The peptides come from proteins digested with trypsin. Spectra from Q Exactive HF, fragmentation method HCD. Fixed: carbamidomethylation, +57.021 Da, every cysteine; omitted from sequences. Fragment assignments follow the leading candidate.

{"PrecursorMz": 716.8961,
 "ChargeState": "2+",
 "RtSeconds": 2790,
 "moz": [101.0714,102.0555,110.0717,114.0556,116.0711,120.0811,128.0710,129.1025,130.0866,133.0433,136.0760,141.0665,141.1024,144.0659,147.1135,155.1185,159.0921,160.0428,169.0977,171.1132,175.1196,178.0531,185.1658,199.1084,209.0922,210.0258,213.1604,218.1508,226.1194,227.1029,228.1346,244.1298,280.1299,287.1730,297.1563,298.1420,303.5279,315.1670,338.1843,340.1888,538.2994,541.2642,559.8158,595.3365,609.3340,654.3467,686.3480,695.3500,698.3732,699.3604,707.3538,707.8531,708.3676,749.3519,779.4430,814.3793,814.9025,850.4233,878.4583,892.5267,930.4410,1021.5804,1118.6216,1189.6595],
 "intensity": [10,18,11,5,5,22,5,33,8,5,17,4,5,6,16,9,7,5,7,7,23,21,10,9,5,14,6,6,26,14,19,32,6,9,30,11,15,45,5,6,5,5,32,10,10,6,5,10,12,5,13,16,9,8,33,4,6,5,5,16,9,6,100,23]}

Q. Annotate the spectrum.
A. 102.0555 is E immonium, 136.0760 is Y immonium, 141.1024 is int. AP-CO, 169.0977 is int. AP, 171.1132 is int. IG, 175.1196 is y_1, 226.1194 is b_2-H2O, 227.1029 is b_2-NH3, 244.1298 is b_2, 287.1730 is a_3, 297.1563 is b_3-H2O, 298.1420 is b_3-NH3, 315.1670 is b_3, 338.1843 is y_2, 340.1888 is int. PEI, 538.2994 is y_4, 541.2642 is b_5, 559.8158 is y_10++, 595.3365 is y_11++, 609.3340 is y_5, 654.3467 is b_6, 779.4430 is y_7, 878.4583 is b_9-NH3, 892.5267 is y_8, 1118.6216 is y_10, 1189.6595 is y_11

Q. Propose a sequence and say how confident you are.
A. DKAPEIGLATVYR [confident]

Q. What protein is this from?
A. Fur family ferric uptake transcriptional regulator (DFP98_101446, A0A3D9KTG1, Cohnella phaseoli), residues 49 to 61 (not unique: other genes encoding it, 1).

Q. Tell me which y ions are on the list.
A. y1, y2, y4, y5, y7, y8, y10 and y11.

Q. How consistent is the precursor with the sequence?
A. Theoretical m/z 716.8934; mass error +3.8 ppm.